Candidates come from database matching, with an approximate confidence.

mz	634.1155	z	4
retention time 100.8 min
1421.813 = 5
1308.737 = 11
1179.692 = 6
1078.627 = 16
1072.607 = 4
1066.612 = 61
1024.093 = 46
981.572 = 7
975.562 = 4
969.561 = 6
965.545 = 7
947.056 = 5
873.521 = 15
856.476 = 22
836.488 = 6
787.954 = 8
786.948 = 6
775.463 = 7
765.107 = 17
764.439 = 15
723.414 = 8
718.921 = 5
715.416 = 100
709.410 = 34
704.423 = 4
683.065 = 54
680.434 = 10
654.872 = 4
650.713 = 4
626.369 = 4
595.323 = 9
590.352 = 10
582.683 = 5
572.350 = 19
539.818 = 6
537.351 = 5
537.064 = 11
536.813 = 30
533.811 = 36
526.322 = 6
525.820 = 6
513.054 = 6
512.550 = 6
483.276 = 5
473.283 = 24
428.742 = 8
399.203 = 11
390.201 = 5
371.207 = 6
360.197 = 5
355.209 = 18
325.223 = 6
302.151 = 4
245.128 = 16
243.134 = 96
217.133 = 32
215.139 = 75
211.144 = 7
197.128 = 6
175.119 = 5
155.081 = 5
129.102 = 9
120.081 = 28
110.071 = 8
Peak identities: [(175.119, "y1"), (360.197, "y3"), (473.283, "y4"), (572.350, "y5"), (709.410, "y6"), (355.209, "y6^2+"), (856.476, "y7"), (428.742, "y7^2+"), (969.561, "y8"), (1066.612, "y9"), (533.811, "y9^2+"), (1179.692, "y10"), (590.352, "y10^2+"), (1308.737, "y11"), (654.872, "y11^2+"), (1421.813, "y12"), (775.463, "y13^2+"), (873.521, "y15^2+"), (582.683, "y15^3+"), (947.056, "y16^2+"), (975.562, "y17^2+"), (650.713, "y17^3+"), (1024.093, "y18^2+"), (683.065, "y18^3+"), (715.416, "y19^3+"), (536.813, "y19^4+"), (764.439, "y20^3+"), (243.134, "b2"), (390.201, "b3"), (215.139, "a2"), (155.081, "int. PG"), (197.128, "int. PV"), (211.144, "int. IP"), (217.133, "int. FP-CO"), (245.128, "int. FP"), (302.151, "int. PGF"), (325.223, "int. PVK"), (399.203, "int. FPPG"), (595.323, "int. PPGFPV"), (626.369, "int. PGFPVK"), (680.434, "int. PVKIEI"), (110.071, "H immonium"), (120.081, "F immonium"), (537.064, "y19^4+ isotope")]
ID: LEFPPGFPVKIEIPLFHVLNAR
Confidence: 99%
Could also be: none
Molecular formula: C124H189N29O28 | Calculated monoisotopic mass: 2532.4257 Da | Mass error: +2.8 ppm | Cleavages seen: 18 of 21 | Protein's organism: Homo sapiens | Observed mass: 2532.433 Da | Stretches of unproven order: L1-E2, P8-V9, N20-A21

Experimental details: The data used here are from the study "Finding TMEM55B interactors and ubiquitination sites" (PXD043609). In terms of species, the sample is from Homo sapiens. The sample: strain: U2OS; material: cells; genotype: overexpression of TMEM55B-GFP; extract: GFP immunoprecipitation, gel bands. Protease used: trypsin. The mass spectrometer used was Orbitrap Fusion Lumos, with HCD as the fragmentation method.